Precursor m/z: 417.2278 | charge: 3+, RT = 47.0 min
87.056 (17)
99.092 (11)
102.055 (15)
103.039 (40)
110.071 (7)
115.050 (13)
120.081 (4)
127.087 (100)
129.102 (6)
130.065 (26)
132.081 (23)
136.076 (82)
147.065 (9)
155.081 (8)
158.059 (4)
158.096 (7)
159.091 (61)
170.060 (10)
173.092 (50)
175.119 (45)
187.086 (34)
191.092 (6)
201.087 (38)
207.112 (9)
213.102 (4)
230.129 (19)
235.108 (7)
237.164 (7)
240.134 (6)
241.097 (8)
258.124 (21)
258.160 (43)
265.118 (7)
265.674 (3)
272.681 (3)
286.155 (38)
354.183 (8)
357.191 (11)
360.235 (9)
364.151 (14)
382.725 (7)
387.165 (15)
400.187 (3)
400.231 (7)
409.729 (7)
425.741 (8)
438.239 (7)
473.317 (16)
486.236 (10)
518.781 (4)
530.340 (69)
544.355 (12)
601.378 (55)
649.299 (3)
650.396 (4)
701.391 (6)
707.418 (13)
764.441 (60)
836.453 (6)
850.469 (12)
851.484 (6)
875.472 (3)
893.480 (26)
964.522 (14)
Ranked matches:
  VWAEYALK(+114.04)R | very strong, 99%
Mods: a diglycine remnant of ubiquitin on K8
Chemical formula: C58H88N16O15
Precursor error: +0.1 ppm
Backbone bonds with an ion: 6 of 8
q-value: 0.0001
Protein: Pre-mRNA-processing-splicing factor 8 (Prpf8, Q99PV0)
Protein positions: 1385-1393
Species: Mus musculus
Fragment annotation: 175.12 (y1), 530.34 (y3), 265.67 (y3^2+), 601.38 (y4), 764.44 (y5), 382.73 (y5^2+), 893.48 (y6), 964.52 (y7), 286.16 (b2), 357.19 (b3), 486.24 (b4), 649.30 (b5), 400.23 (y2-17), 875.47 (y6-18), 438.24 (y6-18^2+), 258.16 (a2), 173.09 (int. AE-28), 201.09 (int. AE), 207.11 (int. YA-28), 230.13 (int. WA-28), 235.11 (int. YA), 258.12 (int. WA), 364.15 (int. AEY), 387.17 (int. WAE), 102.06 (imm(E)), 136.08 (imm(Y)), 159.09 (imm(W))

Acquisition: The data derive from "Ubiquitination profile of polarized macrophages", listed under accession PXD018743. Species of origin: Mus musculus. The sample: material: macrophages; treatment: lipopolysaccharide; extract: K-ε-GG ubiquitin remnant peptide enrichment. Digest: trypsin. Spectra were acquired by HCD fragmentation; the instrument was Q Exactive.